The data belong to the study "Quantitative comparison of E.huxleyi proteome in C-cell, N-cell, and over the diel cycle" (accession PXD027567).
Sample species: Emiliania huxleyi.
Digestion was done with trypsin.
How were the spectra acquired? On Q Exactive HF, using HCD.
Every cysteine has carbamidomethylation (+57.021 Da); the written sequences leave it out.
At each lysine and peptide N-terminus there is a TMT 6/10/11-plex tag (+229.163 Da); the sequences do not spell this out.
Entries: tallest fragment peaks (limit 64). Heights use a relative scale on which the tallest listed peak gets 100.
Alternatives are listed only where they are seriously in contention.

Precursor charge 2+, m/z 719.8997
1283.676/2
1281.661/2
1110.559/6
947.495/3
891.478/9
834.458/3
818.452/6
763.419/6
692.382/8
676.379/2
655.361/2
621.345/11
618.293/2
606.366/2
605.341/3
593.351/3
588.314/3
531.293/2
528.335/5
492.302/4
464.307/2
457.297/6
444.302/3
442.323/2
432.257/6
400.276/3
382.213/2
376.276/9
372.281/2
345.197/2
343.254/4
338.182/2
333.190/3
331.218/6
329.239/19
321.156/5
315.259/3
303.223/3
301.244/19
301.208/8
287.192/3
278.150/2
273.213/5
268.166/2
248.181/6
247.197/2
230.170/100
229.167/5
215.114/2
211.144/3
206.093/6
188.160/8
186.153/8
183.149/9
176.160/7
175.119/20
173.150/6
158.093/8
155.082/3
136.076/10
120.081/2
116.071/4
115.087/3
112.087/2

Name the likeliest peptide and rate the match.
VYEAAAGPIYR (99%)

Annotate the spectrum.
imm(R-NH3) 112.09 | imm(Y) 136.08 | y1-NH3 158.09 | y1 175.12 | cleaved tag 230.17 | internal GPI 268.17 | a1 301.24 | y2-NH3 321.16 | b1 329.24 | y2 338.18 | a2 464.31 | b2 492.30 | y4-NH3 531.29 | y5-NH3 588.31 | a3 593.35 | y5 605.34 | b3 621.35 | y6 676.38 | b4 692.38 | b5 763.42 | y8 818.45 | b6 834.46 | b7 891.48 | y9 947.50 | y10 1110.56

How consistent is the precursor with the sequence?
Taking 719.8982 as the calculated m/z, the error equals +2.0 ppm.

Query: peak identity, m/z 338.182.
The peak at m/z 338.182 is y2: the last 2 residues (YR), charge 1+.

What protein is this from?
Tic110 (Tic110, R1ELU4), residues 538 to 548; it is shared, with other genes numbering 1.

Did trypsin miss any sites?
Missed cleavages: none.